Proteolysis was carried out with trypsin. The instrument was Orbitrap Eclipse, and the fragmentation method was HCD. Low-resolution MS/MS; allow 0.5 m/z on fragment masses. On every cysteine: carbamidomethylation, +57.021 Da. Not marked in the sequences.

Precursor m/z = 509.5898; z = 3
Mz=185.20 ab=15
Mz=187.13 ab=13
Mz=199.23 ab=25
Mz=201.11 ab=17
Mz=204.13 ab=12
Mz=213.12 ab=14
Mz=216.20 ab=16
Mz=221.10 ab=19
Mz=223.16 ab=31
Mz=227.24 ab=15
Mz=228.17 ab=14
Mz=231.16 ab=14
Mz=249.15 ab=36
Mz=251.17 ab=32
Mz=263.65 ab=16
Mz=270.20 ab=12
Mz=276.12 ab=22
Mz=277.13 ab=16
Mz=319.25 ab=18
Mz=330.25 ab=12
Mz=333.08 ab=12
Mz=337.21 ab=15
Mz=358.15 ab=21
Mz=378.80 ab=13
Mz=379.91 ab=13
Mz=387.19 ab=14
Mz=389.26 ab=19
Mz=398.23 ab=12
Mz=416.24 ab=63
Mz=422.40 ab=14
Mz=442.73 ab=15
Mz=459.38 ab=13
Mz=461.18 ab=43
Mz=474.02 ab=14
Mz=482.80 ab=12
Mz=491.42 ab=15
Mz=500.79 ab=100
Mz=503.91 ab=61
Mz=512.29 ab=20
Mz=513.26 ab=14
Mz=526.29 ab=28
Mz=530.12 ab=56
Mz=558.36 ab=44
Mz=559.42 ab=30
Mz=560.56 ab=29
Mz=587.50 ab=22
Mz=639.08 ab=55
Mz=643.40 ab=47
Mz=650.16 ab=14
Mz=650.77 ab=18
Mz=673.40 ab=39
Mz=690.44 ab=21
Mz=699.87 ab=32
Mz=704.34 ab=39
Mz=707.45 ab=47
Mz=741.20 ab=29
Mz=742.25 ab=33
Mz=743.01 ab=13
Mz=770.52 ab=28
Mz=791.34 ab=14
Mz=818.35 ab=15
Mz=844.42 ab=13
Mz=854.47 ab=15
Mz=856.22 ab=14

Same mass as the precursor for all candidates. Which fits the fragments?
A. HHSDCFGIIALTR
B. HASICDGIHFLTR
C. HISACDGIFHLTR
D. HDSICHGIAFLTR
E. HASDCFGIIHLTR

Answer: C, HISACDGIFHLTR.

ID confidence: 0.98
Ion assignments: 223.16 (a2+), 251.17 (b2+), 263.65 (y4++), 276.12 (y2+), 337.21 (y5++), 389.26 (y3+), 422.40 (y7++), 503.91 (prec-H2O+++), 526.29 (y4+), 639.08 (y11++), 673.40 (y5+), 741.20 (b7+)